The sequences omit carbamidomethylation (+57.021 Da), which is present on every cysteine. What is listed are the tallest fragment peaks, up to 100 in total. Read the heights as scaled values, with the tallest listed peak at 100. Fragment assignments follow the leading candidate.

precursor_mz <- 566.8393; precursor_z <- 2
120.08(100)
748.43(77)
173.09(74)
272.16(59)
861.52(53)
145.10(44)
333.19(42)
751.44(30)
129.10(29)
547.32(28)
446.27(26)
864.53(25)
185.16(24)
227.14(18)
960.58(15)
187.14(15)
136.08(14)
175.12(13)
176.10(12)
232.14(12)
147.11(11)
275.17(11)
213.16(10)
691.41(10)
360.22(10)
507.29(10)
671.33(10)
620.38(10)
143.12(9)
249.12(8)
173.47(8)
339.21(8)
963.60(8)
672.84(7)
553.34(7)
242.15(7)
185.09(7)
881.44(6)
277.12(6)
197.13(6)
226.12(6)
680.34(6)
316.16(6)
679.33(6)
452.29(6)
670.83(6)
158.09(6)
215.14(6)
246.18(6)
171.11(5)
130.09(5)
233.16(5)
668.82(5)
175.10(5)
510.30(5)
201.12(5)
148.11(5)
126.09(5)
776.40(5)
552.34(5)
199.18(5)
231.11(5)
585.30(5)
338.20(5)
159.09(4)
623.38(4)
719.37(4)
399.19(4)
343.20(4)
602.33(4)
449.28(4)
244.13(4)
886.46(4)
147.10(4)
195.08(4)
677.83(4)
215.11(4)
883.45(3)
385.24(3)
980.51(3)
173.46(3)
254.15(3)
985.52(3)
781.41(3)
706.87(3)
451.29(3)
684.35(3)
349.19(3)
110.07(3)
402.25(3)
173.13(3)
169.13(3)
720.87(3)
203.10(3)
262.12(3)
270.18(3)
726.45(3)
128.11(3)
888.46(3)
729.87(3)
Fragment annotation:
147.11  y1 +K
246.18  y2 +V
360.22  y3 +N
507.29  y4 +F
620.38  y5 +L
691.41  y6 +A
748.43  y7 +G
861.52  y8 +I
960.58  y9 +V
173.09  b2 +TA
272.16  b3 +V
385.24  b4 +I
129.10  y1-H2O
130.09  y1-NH3
343.20  y3-NH3
254.15  b3-H2O
145.10  a2
143.12  int AV-CO
171.11  int AV
185.16  int VI-CO
213.16  int VI
242.15  int IGA
262.12  int FN
270.18  int VIG
120.08  Imm-F
Ranking:
- TAVIGALFNVK - almost certain
Modifications: none
Elemental formula: C53H89N13O14
Calculated mass: 1131.6652 Da
Precursor mass error: -1.0 ppm
Bonds covered: 9 of 10
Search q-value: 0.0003
Neutral mass: 1131.664 Da

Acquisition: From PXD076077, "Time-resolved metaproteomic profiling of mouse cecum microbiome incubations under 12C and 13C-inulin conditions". Peptides were produced with trypsin as the protease. MS/MS on Orbitrap Fusion, fragmentation by HCD.